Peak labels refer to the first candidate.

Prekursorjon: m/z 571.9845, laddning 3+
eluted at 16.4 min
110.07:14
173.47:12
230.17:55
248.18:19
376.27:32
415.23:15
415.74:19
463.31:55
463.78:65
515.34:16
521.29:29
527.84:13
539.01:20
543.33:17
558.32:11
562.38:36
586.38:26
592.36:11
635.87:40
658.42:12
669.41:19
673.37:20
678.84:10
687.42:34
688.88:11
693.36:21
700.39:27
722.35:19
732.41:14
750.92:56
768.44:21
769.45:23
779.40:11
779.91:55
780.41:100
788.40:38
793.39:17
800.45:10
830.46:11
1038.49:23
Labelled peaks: none
Rank 1: no peptide assigned
Neutral mass: 1712.932 Da

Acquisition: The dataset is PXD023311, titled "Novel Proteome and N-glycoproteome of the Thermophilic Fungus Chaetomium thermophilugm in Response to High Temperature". Source organism: Thermochaetoides thermophila. Conditions of this sample: strain: CGMCC 3.17990; material: mycelium; medium: CCM medium; time: 3 days growth; temperature: 30, 50 and 55 °C mixed in one TMT set; fraction: 13. Protease for the digest: trypsin. The measurements used Q Exactive Plus as the mass spectrometer and HCD for fragmentation.